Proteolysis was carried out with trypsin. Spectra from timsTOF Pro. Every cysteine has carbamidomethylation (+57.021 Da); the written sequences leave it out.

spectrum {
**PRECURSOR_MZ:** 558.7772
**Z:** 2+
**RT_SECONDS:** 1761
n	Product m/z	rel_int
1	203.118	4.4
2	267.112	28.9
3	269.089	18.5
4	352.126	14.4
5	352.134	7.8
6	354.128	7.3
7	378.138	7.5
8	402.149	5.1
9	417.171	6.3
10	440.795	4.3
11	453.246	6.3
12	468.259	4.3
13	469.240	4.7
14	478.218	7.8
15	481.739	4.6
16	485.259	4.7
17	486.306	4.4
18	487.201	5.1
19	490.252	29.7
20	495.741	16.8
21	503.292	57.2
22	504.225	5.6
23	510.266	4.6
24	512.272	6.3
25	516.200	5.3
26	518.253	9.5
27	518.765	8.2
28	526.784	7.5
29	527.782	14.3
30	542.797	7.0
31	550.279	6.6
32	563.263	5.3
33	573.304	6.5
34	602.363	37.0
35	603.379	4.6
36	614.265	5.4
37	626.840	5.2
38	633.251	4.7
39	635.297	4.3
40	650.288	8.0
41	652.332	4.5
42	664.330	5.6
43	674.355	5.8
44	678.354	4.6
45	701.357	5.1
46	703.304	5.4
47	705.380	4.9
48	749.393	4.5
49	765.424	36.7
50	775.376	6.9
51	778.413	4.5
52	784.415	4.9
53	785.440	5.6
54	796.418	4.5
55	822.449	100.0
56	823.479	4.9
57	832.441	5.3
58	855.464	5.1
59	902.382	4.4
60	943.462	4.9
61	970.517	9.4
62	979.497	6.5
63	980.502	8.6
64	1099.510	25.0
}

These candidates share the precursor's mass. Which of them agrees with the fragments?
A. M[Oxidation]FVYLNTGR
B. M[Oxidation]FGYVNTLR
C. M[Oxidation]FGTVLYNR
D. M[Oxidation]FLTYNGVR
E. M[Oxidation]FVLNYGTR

Option B. In terms of matched b and y ions, the counts are 2 for A, 7 for B, 4 for C, 2 for D and 2 for E.

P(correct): 0.99
Peak labels: a2 267.112, b3 352.134, y8^2 485.259, y4 503.292, precursor-CH4SO^2 526.784, y5 602.363, b5 614.265, y6 765.424, y7 822.449